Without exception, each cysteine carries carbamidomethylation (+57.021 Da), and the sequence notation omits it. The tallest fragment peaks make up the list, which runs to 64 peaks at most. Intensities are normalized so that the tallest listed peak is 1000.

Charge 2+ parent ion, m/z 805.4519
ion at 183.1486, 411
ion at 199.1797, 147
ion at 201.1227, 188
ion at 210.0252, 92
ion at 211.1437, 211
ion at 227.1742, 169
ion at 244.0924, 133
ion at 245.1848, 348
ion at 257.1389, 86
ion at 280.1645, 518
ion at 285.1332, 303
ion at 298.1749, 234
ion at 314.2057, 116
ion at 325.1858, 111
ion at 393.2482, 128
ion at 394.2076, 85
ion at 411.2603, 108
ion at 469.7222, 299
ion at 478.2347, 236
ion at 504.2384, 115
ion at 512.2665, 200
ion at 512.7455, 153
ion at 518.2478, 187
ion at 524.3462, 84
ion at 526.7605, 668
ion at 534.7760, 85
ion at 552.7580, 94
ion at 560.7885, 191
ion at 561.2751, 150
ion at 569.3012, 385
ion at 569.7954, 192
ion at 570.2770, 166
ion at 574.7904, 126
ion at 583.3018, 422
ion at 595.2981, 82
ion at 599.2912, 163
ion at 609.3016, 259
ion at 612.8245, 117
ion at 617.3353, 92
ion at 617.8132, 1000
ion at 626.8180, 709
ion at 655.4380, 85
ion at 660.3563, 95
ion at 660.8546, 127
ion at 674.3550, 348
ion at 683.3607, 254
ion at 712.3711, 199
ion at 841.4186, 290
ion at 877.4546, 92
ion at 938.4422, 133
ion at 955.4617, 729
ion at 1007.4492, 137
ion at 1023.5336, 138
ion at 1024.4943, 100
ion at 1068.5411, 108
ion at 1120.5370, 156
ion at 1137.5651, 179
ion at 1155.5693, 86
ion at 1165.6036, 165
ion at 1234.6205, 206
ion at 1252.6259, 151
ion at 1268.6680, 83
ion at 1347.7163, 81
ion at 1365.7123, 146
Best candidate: HFKDAIENPLSLLL
Match confidence: firm
Elemental formula: C75H120N18O21
Monoisotopic mass: 1608.8875 Da
Precursor mass error: +1.1 ppm
Share of listed intensity explained: 70%
Bonds covered: 9 of 13
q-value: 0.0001
Matched peaks: {"y_2": 245.1848, "y_6": 655.4380, "b_2": 285.1332, "b_5": 599.2912, "b_6": 712.3711, "b_7": 841.4186, "b_8": 955.4617, "b_8^2": 478.2347, "b_9^2": 526.7605, "b_10": 1165.6036, "b_10^2": 583.3018, "b_11": 1252.6259, "b_11^2": 626.8180, "b_12": 1365.7123, "b_12^2": 683.3607, "y_2-H2O": 227.1742, "b_8-NH3": 938.4422, "b_8-NH3^2": 469.7222, "b_9-NH3^2": 518.2478, "b_10-NH3^2": 574.7904, "b_11-H2O": 1234.6205, "b_11-H2O^2": 617.8132, "b_12-H2O^2": 674.3550, "a_2": 257.1389, "PL-CO internal": 183.1486, "LS internal": 201.1227, "PL internal": 211.1437, "EN internal": 244.0924, "PLS-H2O internal": 280.1645, "PLS internal": 298.1749, "LSL internal": 314.2057, "NPL internal": 325.1858, "PLSL internal": 411.2603, "PLSLL internal": 524.3462}

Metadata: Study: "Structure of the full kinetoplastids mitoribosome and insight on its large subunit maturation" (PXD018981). The study covers Leishmania tarentolae and Trypanosoma cruzi cruzi. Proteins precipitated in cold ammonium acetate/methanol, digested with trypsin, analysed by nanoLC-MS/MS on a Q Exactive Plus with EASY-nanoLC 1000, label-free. For digestion, trypsin was used.